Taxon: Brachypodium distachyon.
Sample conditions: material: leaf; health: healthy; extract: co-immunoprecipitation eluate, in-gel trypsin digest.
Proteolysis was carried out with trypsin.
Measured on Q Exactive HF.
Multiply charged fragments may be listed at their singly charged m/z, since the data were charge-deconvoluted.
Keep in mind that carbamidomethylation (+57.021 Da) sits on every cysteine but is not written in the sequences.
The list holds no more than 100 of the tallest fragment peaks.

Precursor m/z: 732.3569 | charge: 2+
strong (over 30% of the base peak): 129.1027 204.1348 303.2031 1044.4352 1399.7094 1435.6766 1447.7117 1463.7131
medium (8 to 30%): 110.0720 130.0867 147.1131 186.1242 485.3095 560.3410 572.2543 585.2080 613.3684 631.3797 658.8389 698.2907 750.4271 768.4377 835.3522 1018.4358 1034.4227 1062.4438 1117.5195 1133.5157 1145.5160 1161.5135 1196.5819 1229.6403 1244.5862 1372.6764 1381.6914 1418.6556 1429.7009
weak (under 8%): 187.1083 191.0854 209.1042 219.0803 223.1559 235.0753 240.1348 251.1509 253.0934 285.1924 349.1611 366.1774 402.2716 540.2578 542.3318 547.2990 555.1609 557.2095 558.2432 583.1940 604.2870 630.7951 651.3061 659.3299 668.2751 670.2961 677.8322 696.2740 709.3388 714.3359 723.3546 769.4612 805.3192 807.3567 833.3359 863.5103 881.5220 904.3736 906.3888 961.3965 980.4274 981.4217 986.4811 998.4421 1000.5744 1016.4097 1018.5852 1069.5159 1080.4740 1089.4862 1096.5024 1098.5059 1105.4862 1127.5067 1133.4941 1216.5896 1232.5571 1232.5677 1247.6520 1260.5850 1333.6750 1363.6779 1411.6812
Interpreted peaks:
| m/z | ion |
|---|---|
| 147.11 | y1 +K |
| 204.13 | y2 +G |
| 303.20 | y3 +V |
| 402.27 | y4 +V |
| 560.34 | y6 +GT |
| 631.38 | y7 +A |
| 768.44 | y8 +H |
| 881.52 | y9 +I |
| 1018.59 | y10 +H |
| 1229.64 | y13 +GGD[Dehydrated] |
| 658.84 | y14^2+ +S |
| 235.08 | b2 +M[Oxidation]S |
| 583.19 | b6 |
| 696.27 | b7 +I |
| 833.34 | b8 +H |
| 904.37 | b9 +A |
| 961.40 | b10 +G |
| 1062.44 | b11 +T |
| 1161.51 | b12 +V |
| 1260.59 | b13 +V |
| 630.80 | b13^2+ |
| 129.10 | y1-H2O |
| 130.09 | y1-NH3 |
| 186.12 | y2-H2O |
| 187.11 | y2-NH3 |
| 285.19 | y3-H2O |
| 485.31 | y5-H2O |
| 542.33 | y6-H2O |
| 613.37 | y7-H2O |
| 750.43 | y8-H2O |
| 863.51 | y9-H2O |
| 1000.57 | y10-H2O |
| 998.44 | b11-CH4SO |
| 1044.44 | b11-H2O |
| 572.25 | b12-H2O^2+ |
| 1196.58 | b13-CH4SO |
| 1133.52 | a12 |
| 723.35 | p-H2O^2+ |
| 1463.71 | p |
| 209.10 | internal-HA |
| 223.16 | internal-HI-CO |
| 251.15 | internal-HI |
| 110.07 | H immonium |
Rank 1: M[Oxidation]SGGD[Dehydrated]HIHAGTVVGK
Confidence: fair
Alternative assignments: M[Oxidation]S[Dehydrated]GGDHIHAGTVVGK - speculative
Precursor neutral mass: 1462.699 Da